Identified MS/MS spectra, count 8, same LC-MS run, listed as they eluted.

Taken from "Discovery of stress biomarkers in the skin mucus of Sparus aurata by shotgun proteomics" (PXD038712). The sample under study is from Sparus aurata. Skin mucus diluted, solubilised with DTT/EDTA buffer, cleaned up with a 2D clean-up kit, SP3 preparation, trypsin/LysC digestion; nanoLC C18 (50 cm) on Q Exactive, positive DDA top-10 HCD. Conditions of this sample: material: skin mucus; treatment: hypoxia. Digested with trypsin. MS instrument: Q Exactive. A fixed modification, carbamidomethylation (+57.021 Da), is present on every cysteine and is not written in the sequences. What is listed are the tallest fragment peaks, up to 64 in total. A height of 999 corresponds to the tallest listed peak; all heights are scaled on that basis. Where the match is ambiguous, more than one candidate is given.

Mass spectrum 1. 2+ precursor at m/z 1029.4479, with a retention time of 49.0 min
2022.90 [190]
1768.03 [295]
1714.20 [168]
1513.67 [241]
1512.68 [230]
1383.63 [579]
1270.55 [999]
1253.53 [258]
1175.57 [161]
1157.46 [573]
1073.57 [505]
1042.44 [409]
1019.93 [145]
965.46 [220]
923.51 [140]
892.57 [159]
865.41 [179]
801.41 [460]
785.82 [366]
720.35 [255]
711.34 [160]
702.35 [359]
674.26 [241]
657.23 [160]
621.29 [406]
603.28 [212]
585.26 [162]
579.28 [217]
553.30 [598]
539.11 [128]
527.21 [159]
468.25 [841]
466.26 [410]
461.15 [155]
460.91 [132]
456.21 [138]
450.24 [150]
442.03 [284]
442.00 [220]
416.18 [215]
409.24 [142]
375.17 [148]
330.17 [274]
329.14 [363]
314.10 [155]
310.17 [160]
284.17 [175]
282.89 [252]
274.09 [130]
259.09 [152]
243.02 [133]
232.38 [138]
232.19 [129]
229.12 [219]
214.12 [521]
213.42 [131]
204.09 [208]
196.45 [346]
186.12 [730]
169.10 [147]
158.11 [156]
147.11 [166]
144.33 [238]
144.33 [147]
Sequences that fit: {"NVDSEEILDSEDDQPSHK selected as M+1": 0.99}
Ion assignments:
y11	1270.55
y4	468.25
a2	186.12
y12	1383.63
y10	1157.46
b2	214.12
y9	1042.44
b3	329.14
y11-NH3	1253.53
y13 isotope	1513.67
b6	674.26
y13	1512.68
int LD	229.12
y5-NH3	579.28
b4	416.18
y2	284.17
y1	147.11
b6-NH3	657.23
y6	711.34
b5-H2O	527.21
int DSEE	461.15
int EE	259.09
y4-H2O	450.24

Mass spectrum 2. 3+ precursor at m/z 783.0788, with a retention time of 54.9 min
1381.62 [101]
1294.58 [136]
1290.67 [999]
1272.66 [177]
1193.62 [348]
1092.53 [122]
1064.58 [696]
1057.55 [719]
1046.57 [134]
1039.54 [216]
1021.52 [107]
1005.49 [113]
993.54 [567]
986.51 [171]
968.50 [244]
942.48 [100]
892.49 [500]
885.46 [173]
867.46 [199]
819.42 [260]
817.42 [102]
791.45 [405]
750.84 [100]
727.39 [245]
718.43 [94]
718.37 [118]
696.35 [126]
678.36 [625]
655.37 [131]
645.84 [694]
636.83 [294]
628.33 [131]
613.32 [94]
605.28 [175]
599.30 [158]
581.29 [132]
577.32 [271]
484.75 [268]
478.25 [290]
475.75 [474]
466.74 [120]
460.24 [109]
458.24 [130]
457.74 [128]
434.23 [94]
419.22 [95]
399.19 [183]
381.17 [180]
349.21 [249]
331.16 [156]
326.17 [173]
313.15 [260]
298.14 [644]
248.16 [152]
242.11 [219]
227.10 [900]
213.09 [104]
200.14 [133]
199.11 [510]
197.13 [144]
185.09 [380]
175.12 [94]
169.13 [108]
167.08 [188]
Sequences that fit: {"GTTAKPVETTAPEATTLTVETTK": 0.99}
Ion assignments:
y12	1290.67
int PE	227.10
b11	1057.55
y10	1064.58
y12 2+	645.84
int APE	298.14
y6	678.36
y9	993.54
int PE-CO	199.11
y8	892.49
y7	791.45
y11	1193.62
y12-H2O 2+	636.83
y4	478.25
y5	577.32
b10-H2O 2+	484.75
b4-H2O	313.15
y3	349.21
b10-H2O	968.50
b3-H2O	242.11
b11-H2O	1039.54
b9-H2O	867.46
int TAPE	399.19
y12-H2O	1272.66
int PVE	326.17
b9	885.46
b10	986.51
int PVETTA	599.30
b4	331.16
y2	248.16
int PV	197.13
y10-H2O	1046.57
int AK	200.14
b7	655.37
y4-H2O	460.24
int PV-CO	169.13
int PEATTL	613.32
b9-H2O 2+	434.23

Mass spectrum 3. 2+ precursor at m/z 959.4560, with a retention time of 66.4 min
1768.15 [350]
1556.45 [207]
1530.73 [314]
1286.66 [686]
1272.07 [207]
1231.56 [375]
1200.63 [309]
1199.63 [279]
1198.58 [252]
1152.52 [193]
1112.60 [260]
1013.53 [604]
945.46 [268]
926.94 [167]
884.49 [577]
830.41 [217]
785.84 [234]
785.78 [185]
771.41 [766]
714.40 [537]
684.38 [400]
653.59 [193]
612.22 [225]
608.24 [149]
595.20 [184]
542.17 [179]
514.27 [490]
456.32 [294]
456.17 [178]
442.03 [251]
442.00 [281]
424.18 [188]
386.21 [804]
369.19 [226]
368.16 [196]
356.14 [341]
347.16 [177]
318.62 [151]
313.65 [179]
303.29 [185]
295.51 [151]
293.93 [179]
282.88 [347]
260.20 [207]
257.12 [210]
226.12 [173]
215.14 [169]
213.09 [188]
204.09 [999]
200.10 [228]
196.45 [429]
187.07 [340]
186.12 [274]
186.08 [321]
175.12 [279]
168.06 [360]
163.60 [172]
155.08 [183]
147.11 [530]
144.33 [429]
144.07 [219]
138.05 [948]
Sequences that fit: {"EGAQDESSVEISGLQPNR selected as M+2": 0.99}
Ion assignments:
y3	386.21
y7	771.41
y12	1286.66
y9	1013.53
y8	884.49
y4	514.27
y6	684.38
b2	187.07
y14	1530.73
y11 isotope	1200.63
y11	1199.63
y1	175.12
y10	1112.60
y3-NH3	369.19
b6-H2O	612.22
int GAQ	257.12
b4-H2O	368.16

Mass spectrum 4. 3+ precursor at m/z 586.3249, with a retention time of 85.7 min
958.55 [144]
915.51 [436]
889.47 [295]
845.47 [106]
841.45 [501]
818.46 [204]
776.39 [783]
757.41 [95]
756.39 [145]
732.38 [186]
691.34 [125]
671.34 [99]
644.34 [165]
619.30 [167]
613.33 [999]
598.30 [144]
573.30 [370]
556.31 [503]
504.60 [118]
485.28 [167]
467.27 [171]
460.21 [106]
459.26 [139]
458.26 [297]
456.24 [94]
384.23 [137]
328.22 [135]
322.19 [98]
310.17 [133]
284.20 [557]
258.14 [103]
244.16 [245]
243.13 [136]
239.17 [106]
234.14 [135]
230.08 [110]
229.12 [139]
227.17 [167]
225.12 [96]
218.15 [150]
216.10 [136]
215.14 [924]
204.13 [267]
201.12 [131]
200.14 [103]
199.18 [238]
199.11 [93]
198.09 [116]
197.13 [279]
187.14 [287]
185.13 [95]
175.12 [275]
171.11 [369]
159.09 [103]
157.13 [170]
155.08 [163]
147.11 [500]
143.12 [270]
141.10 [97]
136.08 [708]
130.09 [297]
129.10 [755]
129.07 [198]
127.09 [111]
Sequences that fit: {"RNITQLDPGSTLLEAK selected as M+1": 0.90}
Ion assignments:
y1-H2O	129.10
b7	841.45
y1	147.11
y9	915.51
y9 2+	458.26
y1-NH3	130.09
y8	818.46
b4-H2O	467.27
b4	485.28
y2	218.15
b3	384.23
b4-H2O 2+	234.14
int TLL	328.22
y2-NH3	201.12
y2-H2O	200.14
int PGSTL	456.24

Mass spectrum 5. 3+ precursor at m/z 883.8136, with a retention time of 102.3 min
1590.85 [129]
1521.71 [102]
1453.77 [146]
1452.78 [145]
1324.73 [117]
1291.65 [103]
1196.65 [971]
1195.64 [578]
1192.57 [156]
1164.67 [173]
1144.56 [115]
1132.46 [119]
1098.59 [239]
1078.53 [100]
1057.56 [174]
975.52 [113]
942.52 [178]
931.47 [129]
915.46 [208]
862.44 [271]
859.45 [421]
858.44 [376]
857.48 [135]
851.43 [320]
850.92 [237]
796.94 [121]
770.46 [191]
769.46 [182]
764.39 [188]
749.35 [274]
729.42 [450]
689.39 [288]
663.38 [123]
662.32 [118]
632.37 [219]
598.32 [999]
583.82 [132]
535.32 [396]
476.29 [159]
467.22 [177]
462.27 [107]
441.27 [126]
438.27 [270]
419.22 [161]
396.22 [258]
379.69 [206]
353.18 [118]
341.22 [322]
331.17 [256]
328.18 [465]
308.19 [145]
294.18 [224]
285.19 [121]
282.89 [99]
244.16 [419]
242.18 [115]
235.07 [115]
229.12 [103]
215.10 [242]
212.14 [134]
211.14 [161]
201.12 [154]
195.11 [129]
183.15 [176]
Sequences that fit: {"SSNPPLPAPPVPLGQPPASNPPPPPPK selected as M+2": 0.90}
Ion assignments:
y12 2+	598.32
y12 isotope	1196.65
y12	1195.64
y7	729.42
y2	244.16
y5	535.32
y3	341.22
y4	438.27
int PLGQ	396.22
y11	1098.59
int PPV	294.18
y6	632.37
b8	764.39
y19 2+	942.52
int PPASN	467.22
b11	1057.56
int PPLPA	476.29
b15 isotope	1453.77
int PPL	308.19
b15	1452.78
y16	1590.85
int PPAS	353.18
b14	1324.73
int PAPPV	462.27

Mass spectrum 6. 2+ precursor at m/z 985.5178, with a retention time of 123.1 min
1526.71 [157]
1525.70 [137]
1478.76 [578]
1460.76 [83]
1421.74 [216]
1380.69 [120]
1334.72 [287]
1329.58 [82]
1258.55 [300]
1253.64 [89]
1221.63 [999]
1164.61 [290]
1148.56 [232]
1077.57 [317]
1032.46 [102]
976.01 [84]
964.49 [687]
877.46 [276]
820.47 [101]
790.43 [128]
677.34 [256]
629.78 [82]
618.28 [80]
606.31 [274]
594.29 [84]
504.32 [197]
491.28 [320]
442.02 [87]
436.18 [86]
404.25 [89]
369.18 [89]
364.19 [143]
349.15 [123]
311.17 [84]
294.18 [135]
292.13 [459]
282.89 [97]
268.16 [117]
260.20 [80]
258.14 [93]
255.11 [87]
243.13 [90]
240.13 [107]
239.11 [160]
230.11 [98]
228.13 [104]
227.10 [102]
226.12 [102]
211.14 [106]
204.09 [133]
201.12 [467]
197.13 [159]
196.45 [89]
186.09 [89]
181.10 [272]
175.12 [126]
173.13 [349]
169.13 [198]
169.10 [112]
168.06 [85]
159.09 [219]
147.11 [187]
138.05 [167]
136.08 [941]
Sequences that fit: {"SIYQGSLGSLSSLADSGSLK": 0.90}
Ion assignments:
y13	1221.63
immonium Y	136.08
y10	964.49
y16	1478.76
b2	201.12
int YQ	292.13
a2	173.13
y5	491.28
y11	1077.57
y12	1164.61
y14	1334.72
y9	877.46
y6	606.31
y7	677.34
y15	1421.74
y1	147.11
b3	364.19
y8	790.43
int YQG	349.15
int GSL-H2O	240.13
int GSL	258.14
y4	404.25
int QG	186.09
int YQGS	436.18
y16-H2O	1460.76
y2	260.20
b6-H2O	618.28

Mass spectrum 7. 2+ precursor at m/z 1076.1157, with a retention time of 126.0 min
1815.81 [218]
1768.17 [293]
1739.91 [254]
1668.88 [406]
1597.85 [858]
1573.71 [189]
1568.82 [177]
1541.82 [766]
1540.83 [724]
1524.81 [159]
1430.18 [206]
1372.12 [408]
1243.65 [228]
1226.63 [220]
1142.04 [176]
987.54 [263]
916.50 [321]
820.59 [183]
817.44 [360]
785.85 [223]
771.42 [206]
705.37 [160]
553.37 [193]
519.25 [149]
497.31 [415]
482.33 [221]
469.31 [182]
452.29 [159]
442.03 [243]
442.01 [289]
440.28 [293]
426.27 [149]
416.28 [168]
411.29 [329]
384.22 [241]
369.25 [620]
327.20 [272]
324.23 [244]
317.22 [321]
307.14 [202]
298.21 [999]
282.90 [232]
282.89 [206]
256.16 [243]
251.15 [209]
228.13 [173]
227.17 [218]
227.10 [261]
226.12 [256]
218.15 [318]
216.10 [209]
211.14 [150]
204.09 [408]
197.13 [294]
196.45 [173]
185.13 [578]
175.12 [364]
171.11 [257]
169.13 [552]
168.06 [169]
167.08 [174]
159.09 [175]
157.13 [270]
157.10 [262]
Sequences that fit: {"AILLAAGPSLQQAVNSEAVVAK selected as M+1": 0.99}
Ion assignments:
b3	298.21
y16	1597.85
y15 isotope	1541.82
y15	1540.83
int LLAA	369.25
b2	185.13
y17	1668.88
y8	817.44
b4	411.29
y3	317.22
y9	916.50
y2	218.15
a2	157.13
y10	987.54
int AGP	226.12
y18	1739.91
int LAA	256.16
y12	1243.65
b5	482.33
y12-NH3	1226.63
b6	553.37
y4	416.28

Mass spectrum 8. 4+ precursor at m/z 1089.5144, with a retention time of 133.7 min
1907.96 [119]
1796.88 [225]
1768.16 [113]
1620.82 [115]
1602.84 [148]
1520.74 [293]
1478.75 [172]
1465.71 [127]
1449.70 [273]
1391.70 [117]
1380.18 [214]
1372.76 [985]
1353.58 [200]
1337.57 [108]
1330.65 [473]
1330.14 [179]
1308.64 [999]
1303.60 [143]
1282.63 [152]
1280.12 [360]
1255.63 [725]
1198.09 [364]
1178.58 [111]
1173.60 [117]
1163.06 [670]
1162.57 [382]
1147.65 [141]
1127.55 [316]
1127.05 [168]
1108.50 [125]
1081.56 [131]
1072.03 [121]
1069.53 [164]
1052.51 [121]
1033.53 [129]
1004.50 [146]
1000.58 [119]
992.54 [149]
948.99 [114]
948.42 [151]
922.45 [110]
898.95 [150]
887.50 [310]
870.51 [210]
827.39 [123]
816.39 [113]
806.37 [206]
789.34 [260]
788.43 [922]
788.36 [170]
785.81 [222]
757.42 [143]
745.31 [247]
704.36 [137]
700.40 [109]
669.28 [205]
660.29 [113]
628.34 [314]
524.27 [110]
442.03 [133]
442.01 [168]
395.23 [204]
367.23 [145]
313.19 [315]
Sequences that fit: {"QALVEYEDMNGSSTAVTYAADNQVYIAGHPAFINYSTSQK selected as M+1": 0.85}
Ion assignments:
y11	1255.63
y21 2+ isotope	1163.06
y24 2+ isotope	1330.65
y21 2+	1162.57
y22 2+	1198.09
y20 2+ isotope	1127.55
b3	313.19
y14	1520.74
y13	1449.70
y16	1796.88
b4-NH3	395.23
y24 2+	1330.14
y20 2+	1127.05
y19 2+	1069.53
b8	948.42
y16 2+	898.95
b6	704.36
y27 2+	1465.71
y7	827.39
b5-NH3	524.27
y8-H2O	922.45
b12	1337.57